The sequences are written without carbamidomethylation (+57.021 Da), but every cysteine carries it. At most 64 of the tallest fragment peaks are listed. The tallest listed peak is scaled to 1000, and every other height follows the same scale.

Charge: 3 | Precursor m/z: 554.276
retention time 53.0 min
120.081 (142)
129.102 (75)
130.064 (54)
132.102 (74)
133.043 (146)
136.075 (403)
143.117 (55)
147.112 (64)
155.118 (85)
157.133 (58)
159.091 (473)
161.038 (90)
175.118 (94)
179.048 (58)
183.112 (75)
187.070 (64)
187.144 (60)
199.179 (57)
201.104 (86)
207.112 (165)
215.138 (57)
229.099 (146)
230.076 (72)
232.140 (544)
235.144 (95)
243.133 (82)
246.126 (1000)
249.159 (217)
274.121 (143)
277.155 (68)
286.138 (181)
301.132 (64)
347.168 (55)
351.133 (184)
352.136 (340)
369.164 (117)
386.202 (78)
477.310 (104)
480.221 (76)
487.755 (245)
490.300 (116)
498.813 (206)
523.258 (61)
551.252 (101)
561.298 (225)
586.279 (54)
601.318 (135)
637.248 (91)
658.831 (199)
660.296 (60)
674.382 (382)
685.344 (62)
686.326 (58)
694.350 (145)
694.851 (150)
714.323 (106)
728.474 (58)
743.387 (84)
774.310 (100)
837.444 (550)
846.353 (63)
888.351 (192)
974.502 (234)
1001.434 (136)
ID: CLAN(+0.98)GGIHYITLDGR
Confidence in the match: secure, 99%
Elemental formula: C71H113N21O23S | Calculated monoisotopic mass: 1659.8039 Da | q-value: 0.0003 | Protein: IgGFc-binding protein (FCGBP, Q9Y6R7) | Location: 4856-4870 | Species: Homo sapiens
Interpreted peaks:
a1: 133.043
imm. Y: 136.075
y1: 175.118
internal AN(+0.98): 187.070
internal IT-28: 187.144
internal IT: 215.138
internal N(+0.98)GG: 230.076
y2: 232.140
a2: 246.126
internal YI-28: 249.159
b2: 274.121
internal YI: 277.155
internal LDG: 286.138
y3: 347.168
y8^2: 487.755
y5: 561.298
y11^2: 601.318
y12^2: 658.831
y6: 674.382
y13-18^2: 685.344
y13^2: 694.350
y13^2 iso1: 694.851
y7: 837.444
y8: 974.502

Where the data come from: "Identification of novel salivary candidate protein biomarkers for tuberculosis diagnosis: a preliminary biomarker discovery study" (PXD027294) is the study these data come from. The sample material stems from Homo sapiens. Sample conditions: material: saliva. The proteins underwent trypsin digestion. Fragment spectra were generated by HCD and measured on Q Exactive.